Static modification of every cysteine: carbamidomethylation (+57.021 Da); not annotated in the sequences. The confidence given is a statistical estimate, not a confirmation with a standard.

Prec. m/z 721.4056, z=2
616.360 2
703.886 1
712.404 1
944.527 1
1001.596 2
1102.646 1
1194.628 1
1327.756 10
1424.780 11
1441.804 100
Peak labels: 712.40 (precursor-H2O++), 1001.60 (y10+), 1102.65 (y11+), 1327.76 (y13+), 1441.80 (precursor+)
Proposed sequence: NPQTGKEITIAAAK [low, 60%]

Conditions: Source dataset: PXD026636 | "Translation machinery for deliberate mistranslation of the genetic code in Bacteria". The specimen is from Escherichia coli. Conditions of this sample: material: affinity-purified GFP-mCherry reporter protein; extract: trypsin and chymotrypsin digest. Peptides were produced with trypsin as the protease. Measured on timsTOF Pro.